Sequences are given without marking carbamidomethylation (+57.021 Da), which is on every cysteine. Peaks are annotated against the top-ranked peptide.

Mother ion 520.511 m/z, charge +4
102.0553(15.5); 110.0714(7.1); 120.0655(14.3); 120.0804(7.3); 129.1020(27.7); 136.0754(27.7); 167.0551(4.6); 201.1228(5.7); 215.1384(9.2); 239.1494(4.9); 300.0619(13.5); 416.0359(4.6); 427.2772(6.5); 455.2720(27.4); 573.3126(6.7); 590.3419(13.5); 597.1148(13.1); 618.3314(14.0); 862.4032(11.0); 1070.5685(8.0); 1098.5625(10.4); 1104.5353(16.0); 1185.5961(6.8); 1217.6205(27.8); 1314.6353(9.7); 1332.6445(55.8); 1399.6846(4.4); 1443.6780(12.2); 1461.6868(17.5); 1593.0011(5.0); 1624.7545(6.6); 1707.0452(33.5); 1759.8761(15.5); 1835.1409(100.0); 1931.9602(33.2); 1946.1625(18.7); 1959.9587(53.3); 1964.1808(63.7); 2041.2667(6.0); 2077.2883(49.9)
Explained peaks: 102.06 y1-H2O, 120.07 y1, 120.08 b2-NH3^2+, 136.08 Y immonium, 239.15 b2-NH3, 427.28 a4, 455.27 b4, 590.34 a5, 618.33 b5, 862.40 b7, 1104.54 y10, 1217.62 y11, 1314.64 y12-H2O, 1332.64 y12, 1443.68 y13-H2O, 1461.69 y13, 1624.75 y14, 1759.88 b15, 1931.96 a17, 1959.96 b17
Possible sequences: {"VRAQYEDIANRSRAEAET": 0.90}
Mods: none
Molecular formula: C85H139N29O32
Monoisotopic mass: 2078.0141 Da
Bond coverage: 7 of 17
Protein match: Keratin, type II cytoskeletal 8 (Krt8, P11679)
Location: 269-286

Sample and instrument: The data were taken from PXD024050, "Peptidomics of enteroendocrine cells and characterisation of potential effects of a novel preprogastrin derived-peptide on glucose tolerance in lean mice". The sample is from Mus musculus. Was there a digestion step? No, the peptides were measured without protease treatment. The peptides were measured on Q Exactive.